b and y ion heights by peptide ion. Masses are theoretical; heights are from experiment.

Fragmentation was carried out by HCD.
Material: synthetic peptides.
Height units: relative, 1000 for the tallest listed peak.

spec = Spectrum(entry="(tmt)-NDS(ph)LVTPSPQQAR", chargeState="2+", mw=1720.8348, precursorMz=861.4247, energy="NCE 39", peaks={459.24: (1000, "b2"), 783.41: (760, "y7"), 884.46: (440, "y8"), 175.12: (420, "y1"), 344.21: (370, "b1"), 599.33: (260, "y5"), 983.53: (240, "y9"), 1096.61: (210, "y10"), 838.39: (120, "b5"), 246.16: (80, "y2"), 374.21: (70, "y3"), 686.36: (60, "y6"), 502.27: (20, "y4")})

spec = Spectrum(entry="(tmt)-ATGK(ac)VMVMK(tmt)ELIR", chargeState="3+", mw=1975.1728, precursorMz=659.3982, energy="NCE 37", peaks={175.12: (1000, "y1"), 788.45: (800, "b10^2"), 629.38: (560, "b4"), 728.45: (550, "b5"), 901.54: (430, "b12^2"), 838.49: (410, "y12^2"), 845.00: (400, "b11^2"), 301.21: (330, "b1"), 401.29: (310, "y3"), 787.97: (270, "y11^2"), 859.49: (250, "b6"), 315.19: (200, "b4^2"), 364.73: (200, "b5^2"), 723.93: (200, "b9^2"), 624.87: (160, "y8^2"), 1248.74: (150, "y8"), 1018.63: (140, "y6"), 674.41: (120, "y9^2"), 1117.70: (120, "y7"), 958.56: (110, "b7"), 530.33: (100, "y4"), 288.20: (90, "y2"), 559.35: (80, "y7^2"), 430.25: (70, "b6^2"), 459.28: (70, "b3"), 479.78: (70, "b7^2"), 509.82: (70, "y6^2"), 444.30: (60, "y5^2"), 1347.81: (60, "y9"), 759.46: (50, "y10^2"), 1089.60: (50, "b8")})

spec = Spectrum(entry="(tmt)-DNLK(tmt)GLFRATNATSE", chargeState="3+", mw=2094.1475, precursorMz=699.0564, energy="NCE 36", peaks={235.09: (1000, "y2"), 345.20: (611, "b1"), 875.99: (511, "y14^2"), 148.06: (500, "y1"), 550.35: (456, "b6^2"), 845.00: (400, "b11^2"), 465.29: (355, "b4^2"), 623.88: (289, "b7^2"), 880.51: (267, "b12^2"), 931.04: (233, "b13^2"), 459.24: (222, "b2"), 493.81: (222, "b5^2"), 336.14: (156, "y3"), 1166.58: (144, "y11"), 572.32: (122, "b3"), 762.42: (122, "y12^2"), 818.96: (122, "y13^2"), 701.93: (100, "b8^2"), 996.47: (78, "y9"), 737.45: (56, "b9^2"), 787.97: (56, "b10^2"), 974.55: (56, "b14^2"), 1109.56: (44, "y10")})

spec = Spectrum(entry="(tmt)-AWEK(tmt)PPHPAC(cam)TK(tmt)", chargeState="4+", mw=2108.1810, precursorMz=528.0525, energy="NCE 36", peaks={487.30: (1000, "b4^2"), 637.35: (690, "y3"), 652.88: (660, "b7^2"), 708.39: (460, "y4"), 805.44: (290, "y5"), 477.32: (280, "y2"), 403.23: (270, "y5^2"), 535.82: (240, "b5^2"), 376.28: (160, "y1"), 616.33: (80, "b3"), 435.59: (70, "b7^3"), 973.59: (60, "b4"), 301.21: (50, "b1"), 319.18: (50, "y3^2"), 491.62: (30, "b9^3"), 584.35: (30, "b6^2"), 467.94: (20, "b8^3"), 568.81: (20, "y8^2"), 942.50: (10, "y6")})

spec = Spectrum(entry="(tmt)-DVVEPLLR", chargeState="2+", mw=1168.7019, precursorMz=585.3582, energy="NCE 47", peaks={175.12: (1000, "y1"), 345.20: (940, "b1"), 444.27: (830, "b2"), 672.38: (660, "b4"), 543.33: (590, "b3"), 498.34: (580, "y4"), 825.52: (130, "y7"), 288.20: (110, "y2"), 769.43: (80, "b5"), 726.45: (40, "y6"), 401.29: (30, "y3"), 627.38: (30, "y5"), 882.51: (20, "b6")})

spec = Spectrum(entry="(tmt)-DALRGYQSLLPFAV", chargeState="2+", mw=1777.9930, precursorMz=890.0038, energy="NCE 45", peaks={560.80: (1000, "b8^2"), 416.23: (818, "b2"), 345.20: (500, "b1"), 529.32: (489, "b3"), 617.34: (489, "b9^2"), 517.29: (455, "b7^2"), 1120.59: (261, "b8"), 189.12: (193, "y2"), 905.50: (193, "b6"), 118.09: (182, "y1"), 1233.68: (159, "b9"), 433.24: (114, "y4"), 685.42: (102, "b4"), 336.19: (68, "y3"), 673.89: (68, "b10^2"), 1033.56: (68, "b7")})

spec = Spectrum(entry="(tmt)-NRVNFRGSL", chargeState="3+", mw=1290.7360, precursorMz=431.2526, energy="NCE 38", peaks={693.37: (1000, "y6"), 132.10: (900, "y1"), 250.66: (740, "b2^2"), 357.22: (720, "b4^2"), 344.21: (700, "b1"), 579.32: (640, "y5"), 430.75: (480, "b5^2"), 432.26: (480, "y4"), 792.44: (360, "y7"), 219.13: (340, "y2"), 474.77: (140, "y8^2"), 300.19: (60, "b3^2"), 347.19: (60, "y6^2"), 537.31: (60, "b7^2"), 860.49: (60, "b5"), 508.80: (40, "b6^2"), 599.38: (40, "b3")})

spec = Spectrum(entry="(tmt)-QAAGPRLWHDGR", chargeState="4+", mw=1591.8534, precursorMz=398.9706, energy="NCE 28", peaks={347.17: (1000, "y3"), 232.14: (700, "y2"), 429.27: (680, "b2"), 547.29: (460, "y9^2"), 358.23: (450, "b1"), 242.62: (360, "y4^2"), 555.32: (330, "b8^2"), 405.74: (230, "b6^2"), 416.24: (200, "b9^3"), 462.28: (200, "b7^2"), 484.23: (200, "y4"), 454.58: (180, "b10^3"), 518.78: (180, "y8^2"), 582.80: (140, "y10^2"), 365.19: (90, "y9^3"), 500.30: (90, "b3"), 618.32: (90, "y11^2"), 346.19: (70, "y8^3"), 388.87: (70, "y10^3"), 175.12: (60, "y1"), 557.32: (50, "b4"), 412.55: (30, "y11^3"), 670.31: (20, "y5"), 335.66: (10, "y5^2"), 470.25: (10, "y7^2"), 473.59: (10, "b11^3"), 623.85: (10, "b9^2"), 783.39: (10, "y6")})